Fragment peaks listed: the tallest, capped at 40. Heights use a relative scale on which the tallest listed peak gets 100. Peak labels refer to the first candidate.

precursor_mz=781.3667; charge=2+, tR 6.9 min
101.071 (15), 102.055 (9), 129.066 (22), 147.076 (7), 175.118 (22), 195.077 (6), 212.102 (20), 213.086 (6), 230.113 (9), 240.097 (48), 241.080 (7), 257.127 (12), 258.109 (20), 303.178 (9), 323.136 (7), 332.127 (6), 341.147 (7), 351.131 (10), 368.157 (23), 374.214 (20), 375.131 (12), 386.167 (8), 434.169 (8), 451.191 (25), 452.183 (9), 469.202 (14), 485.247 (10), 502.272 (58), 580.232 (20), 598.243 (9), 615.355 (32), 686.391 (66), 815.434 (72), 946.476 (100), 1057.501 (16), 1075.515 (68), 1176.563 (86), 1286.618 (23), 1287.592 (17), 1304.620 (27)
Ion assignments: imm(Q) at 101.071; a(1) at 102.055; y(1) at 175.118; a(2) at 230.113; b(2)-H2O at 240.097; b(2)-NH3 at 241.080; b(2) at 258.109; y(2) at 303.178; int. MEA at 332.127; b(3)-H2O at 368.157; y(3) at 374.214; b(3) at 386.167; b(4)-H2O at 469.202; y(4)-NH3 at 485.247; y(4) at 502.272; b(5)-H2O at 598.243; y(5) at 615.355; y(6) at 686.391; y(7) at 815.434; y(8) at 946.476; y(9)-H2O at 1057.501; y(9) at 1075.515; y(10) at 1176.563; y(11)-H2O at 1286.618; y(11)-NH3 at 1287.592; y(11) at 1304.620
Rank 1: EQQTEMEAIQAQR [0.99]
Calculated mass: 1560.7202 Da
Precursor error: -0.9 ppm
Intensity explained: 82%
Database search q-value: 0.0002
Observed mass: 1560.719 Da

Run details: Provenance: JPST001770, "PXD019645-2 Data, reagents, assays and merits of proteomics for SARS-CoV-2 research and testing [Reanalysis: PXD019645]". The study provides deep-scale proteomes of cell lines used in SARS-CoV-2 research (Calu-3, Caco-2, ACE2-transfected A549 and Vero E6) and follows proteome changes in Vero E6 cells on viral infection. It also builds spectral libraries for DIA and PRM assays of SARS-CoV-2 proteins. Peptides were produced with trypsin as the protease. Which instrument? Orbitrap Fusion Lumos.